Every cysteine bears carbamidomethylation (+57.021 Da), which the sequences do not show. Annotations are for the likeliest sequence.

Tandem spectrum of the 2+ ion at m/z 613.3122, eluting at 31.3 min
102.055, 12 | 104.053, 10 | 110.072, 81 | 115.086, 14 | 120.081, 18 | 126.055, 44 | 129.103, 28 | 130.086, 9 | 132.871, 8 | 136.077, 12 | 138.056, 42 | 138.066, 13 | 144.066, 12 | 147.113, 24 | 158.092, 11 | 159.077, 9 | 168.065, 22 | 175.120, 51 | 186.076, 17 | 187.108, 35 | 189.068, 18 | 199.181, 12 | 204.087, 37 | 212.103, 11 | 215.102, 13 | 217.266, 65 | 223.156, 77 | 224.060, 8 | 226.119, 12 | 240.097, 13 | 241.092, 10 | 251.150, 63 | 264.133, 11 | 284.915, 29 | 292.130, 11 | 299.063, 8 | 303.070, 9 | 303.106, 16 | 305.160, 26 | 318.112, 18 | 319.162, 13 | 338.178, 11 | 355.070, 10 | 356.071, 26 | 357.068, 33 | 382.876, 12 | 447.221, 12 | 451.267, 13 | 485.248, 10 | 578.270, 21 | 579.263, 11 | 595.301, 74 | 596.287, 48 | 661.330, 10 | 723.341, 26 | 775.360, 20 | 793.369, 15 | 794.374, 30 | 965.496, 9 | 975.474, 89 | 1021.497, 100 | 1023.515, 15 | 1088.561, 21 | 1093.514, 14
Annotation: 147.113 -> y1, 319.162 -> y3, 447.221 -> y4, 775.360 -> y7, 975.474 -> y9, 1088.561 -> y10, 251.150 -> b2, 451.267 -> b4, 129.103 -> y1-H2O, 130.086 -> y1-NH3, 223.156 -> a2, 102.055 -> imm E, 110.072 -> imm H
Shortlist:
* HLSIAQEQGDK (99%)
Chemical formula: C51H84N16O19
Precursor error: -0.0 ppm
Matched intensity: 29%
From protein: G-protein-signaling modulator 1 (GPSM1, Q86YR5)
Residues: 132-142
Taxon: Homo sapiens

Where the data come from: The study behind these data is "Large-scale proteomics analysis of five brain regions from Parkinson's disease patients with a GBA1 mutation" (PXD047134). The sample analysed here came from Homo sapiens. Tissue lysed in 5% SDS, S-Trap digestion with trypsin, nanoUPLC C18 (T3 HSS) 150 min gradient, Q Exactive HFX, data-dependent acquisition Top20. Conditions of this sample: material: brain tissue; clinical group: idiopathic Parkinson's disease. Enzyme used for proteolysis: trypsin. The method of fragmentation was HCD.